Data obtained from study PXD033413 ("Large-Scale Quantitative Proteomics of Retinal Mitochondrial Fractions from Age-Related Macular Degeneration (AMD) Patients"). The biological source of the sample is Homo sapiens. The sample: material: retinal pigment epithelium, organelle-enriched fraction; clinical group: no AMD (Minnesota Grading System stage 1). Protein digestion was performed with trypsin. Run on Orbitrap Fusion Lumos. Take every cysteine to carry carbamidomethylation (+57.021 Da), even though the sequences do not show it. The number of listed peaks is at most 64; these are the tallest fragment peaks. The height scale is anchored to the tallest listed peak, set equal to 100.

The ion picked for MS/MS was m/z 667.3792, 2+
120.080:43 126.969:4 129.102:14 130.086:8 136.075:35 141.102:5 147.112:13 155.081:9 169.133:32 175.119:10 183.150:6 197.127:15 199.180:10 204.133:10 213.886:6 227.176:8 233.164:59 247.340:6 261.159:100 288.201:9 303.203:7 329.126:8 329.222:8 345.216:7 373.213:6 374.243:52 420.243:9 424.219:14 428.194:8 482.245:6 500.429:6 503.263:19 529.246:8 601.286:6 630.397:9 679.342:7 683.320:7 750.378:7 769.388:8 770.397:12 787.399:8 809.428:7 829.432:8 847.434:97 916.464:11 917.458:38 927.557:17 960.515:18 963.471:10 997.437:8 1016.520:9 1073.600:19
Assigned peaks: 147.112 [y1], 420.243 [y4], 679.342 [y6], 750.378 [y7], 847.434 [y8], 424.219 [y8++], 960.515 [y9], 1073.600 [y10], 261.159 [b2], 374.243 [b3], 129.102 [y1-H2O], 130.086 [y1-NH3], 233.164 [a2], 199.180 [LL-CO internal], 227.176 [LL internal], 329.126 [PAC internal], 428.194 [PACV internal], 529.246 [PACVT internal], 120.080 [imm(F)]
Proposed peptides:
1) FLLLPACVTATK (very high)
Modified residues: only the fixed ones | Chemical formula: C62H104N14O16S | Theoretical neutral mass: 1332.7475 Da | Intensity explained: 58% | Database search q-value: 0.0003 | Protein: GATOR1 complex protein DEPDC5 (DEPDC5, O75140) | Precursor neutral mass: 1332.744 Da